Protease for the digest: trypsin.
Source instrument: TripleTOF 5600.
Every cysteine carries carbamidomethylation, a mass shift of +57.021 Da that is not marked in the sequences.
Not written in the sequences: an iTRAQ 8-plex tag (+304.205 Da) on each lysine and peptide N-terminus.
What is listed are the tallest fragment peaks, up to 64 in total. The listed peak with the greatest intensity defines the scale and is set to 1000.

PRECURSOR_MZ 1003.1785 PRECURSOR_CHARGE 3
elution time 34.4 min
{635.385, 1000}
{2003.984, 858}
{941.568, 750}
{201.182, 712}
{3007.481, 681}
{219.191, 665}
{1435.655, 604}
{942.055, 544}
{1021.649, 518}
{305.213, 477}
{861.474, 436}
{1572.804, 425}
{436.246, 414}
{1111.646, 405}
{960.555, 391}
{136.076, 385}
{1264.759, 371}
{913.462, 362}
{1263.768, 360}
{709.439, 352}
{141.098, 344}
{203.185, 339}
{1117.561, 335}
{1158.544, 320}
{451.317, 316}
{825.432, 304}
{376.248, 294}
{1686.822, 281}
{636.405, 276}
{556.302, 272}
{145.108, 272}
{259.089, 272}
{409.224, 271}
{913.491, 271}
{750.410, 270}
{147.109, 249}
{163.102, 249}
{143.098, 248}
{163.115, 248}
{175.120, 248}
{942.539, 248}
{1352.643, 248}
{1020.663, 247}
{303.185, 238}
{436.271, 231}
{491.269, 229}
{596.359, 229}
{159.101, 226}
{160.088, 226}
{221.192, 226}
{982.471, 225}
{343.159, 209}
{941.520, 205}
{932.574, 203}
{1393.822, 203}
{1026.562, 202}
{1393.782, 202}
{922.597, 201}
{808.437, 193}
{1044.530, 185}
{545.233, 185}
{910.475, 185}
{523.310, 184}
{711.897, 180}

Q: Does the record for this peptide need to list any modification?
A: Modifications to report: none.

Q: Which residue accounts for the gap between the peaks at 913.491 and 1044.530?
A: The difference is 131.039, which corresponds to methionine (M), residue mass 131.040.

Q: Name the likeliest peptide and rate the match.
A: MKQDMQSDNYNMYDLIAYR
P(correct): 0.99

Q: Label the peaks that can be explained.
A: {"136.076": "Imm-Y", "175.120": "y1", "305.213": "whole tag", "409.224": "y3", "436.246": "b1", "635.385": "y5", "750.410": "y6", "913.491": "y7", "982.471": "b11²⁺", "1044.530": "y8", "1111.646": "b4", "1158.544": "y9", "1435.655": "y11", "1572.804": "b8", "1686.822": "b9"}

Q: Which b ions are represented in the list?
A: b1, b4, b8, b9 and b11.

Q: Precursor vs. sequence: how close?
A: +21.2 ppm, based on a calculated m/z of 1003.1572.

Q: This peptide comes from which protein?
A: glutamine--tRNA ligase (Ahy_B09g099860, A0A444XUY1), residues 413 to 431 (other genes whose proteins hold it: 2).